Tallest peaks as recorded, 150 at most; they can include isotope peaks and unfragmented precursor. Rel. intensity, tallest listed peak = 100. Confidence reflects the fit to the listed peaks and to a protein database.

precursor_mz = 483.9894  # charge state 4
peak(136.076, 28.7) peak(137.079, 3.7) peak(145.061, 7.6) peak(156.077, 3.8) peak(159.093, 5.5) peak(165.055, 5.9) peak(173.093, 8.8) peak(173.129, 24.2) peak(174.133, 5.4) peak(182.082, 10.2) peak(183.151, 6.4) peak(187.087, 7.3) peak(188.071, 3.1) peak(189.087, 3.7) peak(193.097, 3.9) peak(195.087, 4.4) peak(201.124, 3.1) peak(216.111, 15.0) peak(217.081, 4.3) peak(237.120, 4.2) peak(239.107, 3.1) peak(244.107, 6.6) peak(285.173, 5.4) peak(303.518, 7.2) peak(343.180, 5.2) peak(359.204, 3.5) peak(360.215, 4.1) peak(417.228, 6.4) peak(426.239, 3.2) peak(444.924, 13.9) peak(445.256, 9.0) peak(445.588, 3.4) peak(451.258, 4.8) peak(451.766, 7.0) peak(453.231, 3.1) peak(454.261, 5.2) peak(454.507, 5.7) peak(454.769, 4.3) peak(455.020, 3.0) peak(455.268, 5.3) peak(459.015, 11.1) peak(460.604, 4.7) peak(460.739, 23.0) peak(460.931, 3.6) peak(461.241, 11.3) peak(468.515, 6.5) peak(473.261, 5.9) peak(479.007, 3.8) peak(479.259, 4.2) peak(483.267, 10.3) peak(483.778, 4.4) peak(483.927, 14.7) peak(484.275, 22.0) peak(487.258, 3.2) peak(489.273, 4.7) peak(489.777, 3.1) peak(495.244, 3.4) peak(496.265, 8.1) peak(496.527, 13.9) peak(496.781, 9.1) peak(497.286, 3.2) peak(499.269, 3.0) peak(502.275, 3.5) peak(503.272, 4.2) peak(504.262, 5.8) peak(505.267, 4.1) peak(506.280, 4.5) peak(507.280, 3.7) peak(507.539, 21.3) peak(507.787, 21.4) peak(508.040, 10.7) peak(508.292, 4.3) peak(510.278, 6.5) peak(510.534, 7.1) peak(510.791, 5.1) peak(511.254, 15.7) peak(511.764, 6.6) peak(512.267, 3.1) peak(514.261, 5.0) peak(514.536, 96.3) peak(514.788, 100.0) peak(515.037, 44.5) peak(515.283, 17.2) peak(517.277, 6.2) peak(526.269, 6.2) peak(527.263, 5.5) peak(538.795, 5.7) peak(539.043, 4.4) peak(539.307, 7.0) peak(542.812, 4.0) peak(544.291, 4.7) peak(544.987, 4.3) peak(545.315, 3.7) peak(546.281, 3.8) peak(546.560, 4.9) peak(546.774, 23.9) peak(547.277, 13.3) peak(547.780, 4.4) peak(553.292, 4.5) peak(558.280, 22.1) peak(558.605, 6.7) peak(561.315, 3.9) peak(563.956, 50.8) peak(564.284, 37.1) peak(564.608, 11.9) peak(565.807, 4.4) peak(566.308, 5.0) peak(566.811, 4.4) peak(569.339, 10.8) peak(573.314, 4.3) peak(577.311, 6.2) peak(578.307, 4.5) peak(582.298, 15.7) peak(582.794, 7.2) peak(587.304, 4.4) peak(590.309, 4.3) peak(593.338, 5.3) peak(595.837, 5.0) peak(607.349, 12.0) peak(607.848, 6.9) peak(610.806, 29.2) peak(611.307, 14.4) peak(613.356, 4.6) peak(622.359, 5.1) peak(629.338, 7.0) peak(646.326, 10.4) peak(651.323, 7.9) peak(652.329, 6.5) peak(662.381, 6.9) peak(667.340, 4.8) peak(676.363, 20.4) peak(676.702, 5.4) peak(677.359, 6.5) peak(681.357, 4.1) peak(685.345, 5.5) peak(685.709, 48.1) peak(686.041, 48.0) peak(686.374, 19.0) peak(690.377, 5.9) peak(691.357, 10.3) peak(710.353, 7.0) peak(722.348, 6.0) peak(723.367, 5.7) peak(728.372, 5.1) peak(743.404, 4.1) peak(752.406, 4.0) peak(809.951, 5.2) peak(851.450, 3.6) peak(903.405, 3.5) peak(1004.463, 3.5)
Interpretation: GWNRQAGAAGSRMNFRPG
Assignment confidence: 0.99
Other candidates: none
Mods: none; Formula: C81H125N31O23S; Backbone bonds with an ion: 9 of 17; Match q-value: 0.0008; Protein match: Inter-alpha-trypsin inhibitor heavy chain H4 (ITIH4, Q14624); Protein's organism: Homo sapiens; Observed mass: 1931.928 Da
Peak labels: [(159.093, "W immonium"), (173.093, "y2"), (216.111, "a2"), (244.107, "b2"), (511.254, "y9++"), (511.764, "y9++ M+1"), (512.267, "y9++ M+2"), (514.261, "b4"), (546.774, "y10++"), (547.277, "y10++ M+1"), (547.780, "y10++ M+2"), (563.956, "y16+++"), (564.284, "y16+++ M+1"), (582.298, "y11++"), (582.794, "y11++ M+1"), (590.309, "y5"), (610.806, "y12++"), (611.307, "y12++ M+1"), (646.326, "y13++"), (710.353, "y14++"), (1004.463, "y9-NH3")]

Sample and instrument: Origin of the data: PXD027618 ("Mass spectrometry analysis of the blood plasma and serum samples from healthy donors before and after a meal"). The material is from Homo sapiens. Healthy donors gave serum before a meal and 3, 5, 7 and 9 h after a meal to follow how microbiota-derived (non-human) peptides in the bloodstream change over time after food intake. Serum peptidomes were searched against a combined human and human-microbiota protein database. Recorded for this sample: material: blood serum; clinical group: healthy; extract: endogenous peptides (below 10 kDa ultrafiltrate, C18 desalted). Measurement was carried out with no protease digestion. MS used: Q Exactive HF.